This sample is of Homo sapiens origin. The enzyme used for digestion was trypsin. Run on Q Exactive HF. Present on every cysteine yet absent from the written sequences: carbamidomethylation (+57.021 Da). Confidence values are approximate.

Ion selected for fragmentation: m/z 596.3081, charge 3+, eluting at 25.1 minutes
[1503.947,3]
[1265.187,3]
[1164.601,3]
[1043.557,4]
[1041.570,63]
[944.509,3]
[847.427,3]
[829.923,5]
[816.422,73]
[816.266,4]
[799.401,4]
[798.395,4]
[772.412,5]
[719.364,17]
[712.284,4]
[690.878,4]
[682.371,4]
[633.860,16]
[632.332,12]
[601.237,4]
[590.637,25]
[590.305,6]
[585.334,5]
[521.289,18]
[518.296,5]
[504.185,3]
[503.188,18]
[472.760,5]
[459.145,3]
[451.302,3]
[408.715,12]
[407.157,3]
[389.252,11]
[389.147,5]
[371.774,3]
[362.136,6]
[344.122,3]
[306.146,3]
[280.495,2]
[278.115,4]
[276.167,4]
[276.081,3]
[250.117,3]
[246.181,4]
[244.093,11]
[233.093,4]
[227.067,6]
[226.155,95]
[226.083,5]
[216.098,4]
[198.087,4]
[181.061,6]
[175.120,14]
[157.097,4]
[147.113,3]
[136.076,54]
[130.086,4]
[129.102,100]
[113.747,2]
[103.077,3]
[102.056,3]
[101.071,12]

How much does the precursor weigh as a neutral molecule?
Mass (neutral) 1785.902 Da, computed as (m/z − 1.00728) × 3.

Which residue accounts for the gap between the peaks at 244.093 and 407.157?
The distance between the peaks is 163.064, which fits the residue mass of tyrosine (Y), 163.063.

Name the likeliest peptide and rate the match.
QDYNPKPKPSNEITR
Confidence: high, 99%

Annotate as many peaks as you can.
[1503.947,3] [?]
[1265.187,3] [?]
[1164.601,3] [?]
[1043.557,4] [?]
[1041.570,63] [y9]
[944.509,3] [y8]
[847.427,3] [?]
[829.923,5] [y14^2]
[816.422,73] [y7]
[816.266,4] [?]
[799.401,4] [y7-17]
[798.395,4] [y7-18]
[772.412,5] [y13^2]
[719.364,17] [y6]
[712.284,4] [?]
[690.878,4] [y12^2]
[682.371,4] [y12-17^2]
[633.860,16] [y11^2]
[632.332,12] [y5]
[601.237,4] [?]
[590.637,25] [p-17^3]
[590.305,6] [p-18^3]
[585.334,5] [y10^2]
[521.289,18] [y9^2]
[518.296,5] [y4]
[504.185,3] [?]
[503.188,18] [b4-18]
[472.760,5] [y8^2]
[459.145,3] [?]
[451.302,3] [PKPK internal]
[408.715,12] [y7^2]
[407.157,3] [b3]
[389.252,11] [y3]
[389.147,5] [b3-18]
[371.774,3] [?]
[362.136,6] [?]
[344.122,3] [?]
[306.146,3] [?]
[280.495,2] [?]
[278.115,4] [YN internal]
[276.167,4] [y2]
[276.081,3] [?]
[250.117,3] [YN-28 internal]
[246.181,4] [?]
[244.093,11] [b2]
[233.093,4] [?]
[227.067,6] [b2-17]
[226.155,95] [PK internal]
[226.083,5] [b2-18]
[216.098,4] [a2]
[198.087,4] [?]
[181.061,6] [?]
[175.120,14] [y1]
[157.097,4] [?]
[147.113,3] [?]
[136.076,54] [immonium Y]
[130.086,4] [?]
[129.102,100] [?]
[113.747,2] [?]
[103.077,3] [?]
[102.056,3] [immonium E]
[101.071,12] [a1]